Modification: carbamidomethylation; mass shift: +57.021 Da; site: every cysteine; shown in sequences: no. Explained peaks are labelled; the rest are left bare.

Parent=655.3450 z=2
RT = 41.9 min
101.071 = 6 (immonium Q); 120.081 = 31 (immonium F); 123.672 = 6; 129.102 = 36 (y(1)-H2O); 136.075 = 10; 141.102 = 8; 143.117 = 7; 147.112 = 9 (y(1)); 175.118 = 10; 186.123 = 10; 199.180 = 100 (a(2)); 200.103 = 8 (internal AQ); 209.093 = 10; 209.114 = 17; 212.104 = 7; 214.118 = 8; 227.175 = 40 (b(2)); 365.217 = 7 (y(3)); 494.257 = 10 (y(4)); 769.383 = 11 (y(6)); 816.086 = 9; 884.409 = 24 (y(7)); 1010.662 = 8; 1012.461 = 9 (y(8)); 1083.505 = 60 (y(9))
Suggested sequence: IIAQDFQEAFK
Conf.: 0.99
PTMs: none
Molecular formula: C61H92N14O18
Monoisotopic mass: 1308.6714 Da
Error: +3.1 ppm
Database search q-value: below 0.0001
Observed mass: 1308.675 Da
Residues whose order the peaks leave open: F6-Q7, A9-F10

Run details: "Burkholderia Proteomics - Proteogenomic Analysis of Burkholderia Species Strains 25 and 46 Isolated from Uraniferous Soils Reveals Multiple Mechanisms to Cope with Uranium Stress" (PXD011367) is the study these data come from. Organism: Burkholderia sp. H5.7(2011). The sample: strain: SRS-46; genome: SAMN08567954; material: cells; treatment: untreated (no uranium); dose: 0 µM uranium; time: 1 day; medium: 4 M medium with 0.04% yeast extract. Digestion of the proteins employed trypsin. Note that the instrument was Q Exactive.